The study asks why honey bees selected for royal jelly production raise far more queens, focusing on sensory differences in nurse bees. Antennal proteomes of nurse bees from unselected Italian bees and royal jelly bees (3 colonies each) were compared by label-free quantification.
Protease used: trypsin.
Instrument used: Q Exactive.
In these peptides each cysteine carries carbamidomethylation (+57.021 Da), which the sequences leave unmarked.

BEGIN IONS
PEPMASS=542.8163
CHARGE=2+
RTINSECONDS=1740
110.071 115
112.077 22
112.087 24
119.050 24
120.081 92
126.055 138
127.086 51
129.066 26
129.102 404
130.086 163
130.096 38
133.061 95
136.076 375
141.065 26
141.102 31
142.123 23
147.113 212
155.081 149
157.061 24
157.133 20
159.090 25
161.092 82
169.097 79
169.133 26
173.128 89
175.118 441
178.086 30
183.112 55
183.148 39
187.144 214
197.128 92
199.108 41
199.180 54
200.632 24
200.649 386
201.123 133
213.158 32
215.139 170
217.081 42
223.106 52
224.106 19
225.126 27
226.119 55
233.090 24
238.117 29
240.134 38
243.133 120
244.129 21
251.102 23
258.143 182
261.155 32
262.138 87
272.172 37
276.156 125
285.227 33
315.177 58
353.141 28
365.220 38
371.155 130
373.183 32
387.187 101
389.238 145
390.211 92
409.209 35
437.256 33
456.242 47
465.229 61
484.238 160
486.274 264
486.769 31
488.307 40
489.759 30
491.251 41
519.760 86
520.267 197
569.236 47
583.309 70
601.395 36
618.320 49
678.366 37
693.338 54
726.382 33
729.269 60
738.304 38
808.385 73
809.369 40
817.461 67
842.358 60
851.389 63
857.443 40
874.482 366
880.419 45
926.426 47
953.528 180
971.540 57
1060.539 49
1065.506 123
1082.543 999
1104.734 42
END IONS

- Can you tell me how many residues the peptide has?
  Peptide length = 10 residues.

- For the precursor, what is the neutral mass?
  1083.618 Da, which is the difference m/z − 1.00728 multiplied by 2.

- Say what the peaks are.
  * 147.113 = y1
* 276.156 = y2
* 389.238 = y3
* 488.307 = y4
* 601.395 = y5
* 817.461 = y7
* 874.482 = y8
* 971.540 = y9
* 486.274 = y9^2
* 484.238 = b5
* 129.102 = y1-18
* 130.086 = y1-17
* 258.143 = y2-18
* 953.528 = y9-18
* 183.148 = a2
* 456.242 = a5
* 371.155 = int(PGTD)
* 387.187 = int(GTDI)
* 583.309 = int(PGTDIV)

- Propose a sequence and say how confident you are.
  IPGTDIVIEK (almost certain)

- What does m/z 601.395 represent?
  The peak at m/z 601.395 is the ion y5, which here means the last 5 residues (IVIEK), charge 1+.

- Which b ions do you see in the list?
  b5.